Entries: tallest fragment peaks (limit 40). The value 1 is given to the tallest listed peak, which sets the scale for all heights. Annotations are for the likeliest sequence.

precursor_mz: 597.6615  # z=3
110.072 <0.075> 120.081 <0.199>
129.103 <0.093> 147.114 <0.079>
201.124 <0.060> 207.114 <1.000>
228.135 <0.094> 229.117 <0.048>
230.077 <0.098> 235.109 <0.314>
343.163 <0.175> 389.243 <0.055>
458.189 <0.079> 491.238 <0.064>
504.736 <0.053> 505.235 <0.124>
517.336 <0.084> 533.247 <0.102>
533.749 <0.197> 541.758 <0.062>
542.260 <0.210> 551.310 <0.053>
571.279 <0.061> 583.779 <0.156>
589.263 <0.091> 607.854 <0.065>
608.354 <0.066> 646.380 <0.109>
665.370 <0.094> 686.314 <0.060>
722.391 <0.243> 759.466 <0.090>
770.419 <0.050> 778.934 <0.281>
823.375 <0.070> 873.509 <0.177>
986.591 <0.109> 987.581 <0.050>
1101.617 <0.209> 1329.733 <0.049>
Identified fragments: a2 = 207.114 | b2 = 235.109 | y13++ = 778.934 | y12++ = 722.391 | y9 = 1101.617 | Imm-F = 120.081 | y7 = 873.509 | internal-LND = 343.163 | y5 = 646.380 | y8 = 986.591 | internal-ND = 230.077 | internal-LN = 228.135 | y11++ = 665.370 | y1-H2O = 129.103 | y6 = 759.466 | y4 = 517.336 | y1 = 147.114 | internal-NDLD = 458.189 | y10++ 13C = 608.354 | y10++ = 607.854 | internal-DL-CO = 201.124 | y3 = 389.243 | y9++ = 551.310 | y13-NH3++ = 770.419 | y11 = 1329.733 | internal-DL = 229.117
Assignment: SFLNDLDLNIEKLEK, 0.99
Mods: none | Calculated mass: 1789.9462 Da | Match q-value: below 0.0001 | Protein: Modulator of DNA gyrase (MMP1488, Q6LX64) | Neutral mass: 1789.963 Da

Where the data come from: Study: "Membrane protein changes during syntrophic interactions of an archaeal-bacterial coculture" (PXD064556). The study covers Nitratidesulfovibrio vulgaris str. Hildenborough and Methanococcus maripaludis S2. Experimental condition: material: whole cells; medium: CCMA medium, anaerobic, 37 °C; time: stationary phase. The proteins underwent trypsin digestion. The peptide ions were fragmented by HCD; the mass spectrometer was Orbitrap Exploris 480.